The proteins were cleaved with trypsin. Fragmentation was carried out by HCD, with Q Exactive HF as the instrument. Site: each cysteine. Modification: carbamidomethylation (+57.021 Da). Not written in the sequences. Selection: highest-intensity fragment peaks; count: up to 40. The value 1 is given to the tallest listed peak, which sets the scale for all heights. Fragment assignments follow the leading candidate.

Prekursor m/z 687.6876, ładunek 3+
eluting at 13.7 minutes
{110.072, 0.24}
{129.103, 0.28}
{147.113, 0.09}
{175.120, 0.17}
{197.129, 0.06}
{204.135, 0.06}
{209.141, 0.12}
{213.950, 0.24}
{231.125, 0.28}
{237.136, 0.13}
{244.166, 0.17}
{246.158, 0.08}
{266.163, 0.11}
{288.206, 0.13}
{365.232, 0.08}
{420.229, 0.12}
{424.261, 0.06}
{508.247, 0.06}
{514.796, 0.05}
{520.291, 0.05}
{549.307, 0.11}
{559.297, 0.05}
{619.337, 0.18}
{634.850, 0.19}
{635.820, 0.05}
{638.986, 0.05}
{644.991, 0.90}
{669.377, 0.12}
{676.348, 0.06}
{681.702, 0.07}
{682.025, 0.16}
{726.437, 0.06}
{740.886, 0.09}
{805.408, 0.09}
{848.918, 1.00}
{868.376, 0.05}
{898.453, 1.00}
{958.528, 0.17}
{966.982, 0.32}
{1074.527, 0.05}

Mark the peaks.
[(175.120, "y1 +R"), (288.206, "y2 +I"), (726.437, "y7"), (619.337, "y11++"), (740.886, "y13++ +QD"), (805.408, "y14++ +E"), (848.918, "y15++ +S"), (898.453, "y16++ +V"), (966.982, "y17++ +H"), (644.991, "y17+++"), (266.163, "b2 +KH"), (365.232, "b3 +V"), (682.025, "parent-NH3+++"), (209.141, "int HV-CO"), (237.136, "int HV"), (110.072, "imm. H")]

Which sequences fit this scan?
1. KHVSEQDRPEEGLGPNIR | 99%